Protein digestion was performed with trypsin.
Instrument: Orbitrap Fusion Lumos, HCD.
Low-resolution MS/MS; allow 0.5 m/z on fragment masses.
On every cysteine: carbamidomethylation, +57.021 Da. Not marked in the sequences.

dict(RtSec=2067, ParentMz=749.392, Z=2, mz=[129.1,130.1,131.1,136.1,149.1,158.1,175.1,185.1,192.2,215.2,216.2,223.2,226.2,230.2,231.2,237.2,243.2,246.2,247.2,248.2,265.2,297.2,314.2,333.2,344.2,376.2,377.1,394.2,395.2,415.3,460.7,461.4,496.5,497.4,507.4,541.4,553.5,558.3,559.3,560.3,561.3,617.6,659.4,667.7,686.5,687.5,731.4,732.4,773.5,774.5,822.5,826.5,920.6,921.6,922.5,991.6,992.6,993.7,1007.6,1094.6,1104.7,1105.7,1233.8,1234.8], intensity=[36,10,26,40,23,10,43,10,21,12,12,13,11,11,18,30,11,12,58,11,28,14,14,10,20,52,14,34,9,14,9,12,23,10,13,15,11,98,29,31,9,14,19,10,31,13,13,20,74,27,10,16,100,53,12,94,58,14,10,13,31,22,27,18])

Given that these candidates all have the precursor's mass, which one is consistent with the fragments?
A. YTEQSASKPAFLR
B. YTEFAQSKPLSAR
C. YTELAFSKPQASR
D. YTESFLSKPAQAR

C
Number of matched b and y ions: 10 for A, 10 for B, 17 for C and 8 for D.

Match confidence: secure
Peak assignments: 175.1 [y1 +R], 333.2 [y3 +AS], 461.4 [y4 +Q], 558.3 [y5 +P], 686.5 [y6 +K], 773.5 [y7 +S], 920.6 [y8 +F], 991.6 [y9 +A], 496.5 [y9^2], 1104.7 [y10 +L], 1233.8 [y11 +E], 617.6 [y11^2], 265.2 [b2 +YT], 394.2 [b3 +E], 507.4 [b4 +L], 541.4 [y5-NH3], 247.2 [b2-H2O], 376.2 [b3-H2O], 560.3 [b5-H2O], 237.2 [a2], 377.1 [b3-H2O isotope], 395.2 [b3 isotope], 559.3 [y5 isotope], 561.3 [b5-H2O isotope], 687.5 [y6 isotope], 774.5 [y7 isotope], 921.6 [y8 isotope], 992.6 [y9 isotope], 1105.7 [y10 isotope], 1234.8 [y11 isotope]